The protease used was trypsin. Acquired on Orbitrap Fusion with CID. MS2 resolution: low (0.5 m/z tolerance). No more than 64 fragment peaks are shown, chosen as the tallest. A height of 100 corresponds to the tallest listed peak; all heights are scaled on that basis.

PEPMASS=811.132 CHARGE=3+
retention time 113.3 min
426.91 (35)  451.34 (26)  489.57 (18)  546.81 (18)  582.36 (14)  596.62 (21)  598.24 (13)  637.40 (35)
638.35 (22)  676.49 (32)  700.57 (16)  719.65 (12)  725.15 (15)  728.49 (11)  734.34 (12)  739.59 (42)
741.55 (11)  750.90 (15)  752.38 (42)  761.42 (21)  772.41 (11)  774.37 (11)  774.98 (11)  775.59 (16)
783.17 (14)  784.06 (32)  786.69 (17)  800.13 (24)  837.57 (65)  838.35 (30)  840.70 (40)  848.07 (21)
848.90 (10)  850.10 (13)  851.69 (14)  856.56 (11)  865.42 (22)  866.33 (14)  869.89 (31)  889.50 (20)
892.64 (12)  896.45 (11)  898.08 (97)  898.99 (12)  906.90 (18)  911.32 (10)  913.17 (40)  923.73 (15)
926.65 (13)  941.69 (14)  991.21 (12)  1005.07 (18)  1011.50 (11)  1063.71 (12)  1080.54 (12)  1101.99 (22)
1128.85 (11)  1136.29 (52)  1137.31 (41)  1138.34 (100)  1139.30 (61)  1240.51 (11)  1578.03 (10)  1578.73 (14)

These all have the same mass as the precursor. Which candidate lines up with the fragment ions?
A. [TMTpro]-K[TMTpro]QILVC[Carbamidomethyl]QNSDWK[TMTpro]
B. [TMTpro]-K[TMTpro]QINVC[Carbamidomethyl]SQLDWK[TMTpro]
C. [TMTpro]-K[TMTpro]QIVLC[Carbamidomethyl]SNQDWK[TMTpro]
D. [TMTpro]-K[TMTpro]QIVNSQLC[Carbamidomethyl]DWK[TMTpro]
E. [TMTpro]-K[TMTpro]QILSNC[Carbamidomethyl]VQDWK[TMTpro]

[TMTpro]-K[TMTpro]QINVC[Carbamidomethyl]SQLDWK[TMTpro], labeled B. Ion matches (b and y): 12 for A, 16 for B, 11 for C, 12 for D and 12 for E.

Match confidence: confident
Ions assigned:
451.34: y_1
546.81: b_4(2+)
596.62: b_5(2+)
637.40: y_2
676.49: b_6(2+)
734.34: y_3-H2O
752.38: y_3
774.98: b_8-H2O(2+) or y_10-H2O(2+)
784.06: y_10(2+) or b_8(2+)
837.57: a_2
840.70: b_9(2+)
848.07: y_11(2+)
865.42: y_4 or b_2
898.08: b_10(2+)
991.21: b_11(2+)
1080.54: y_6
1240.51: y_7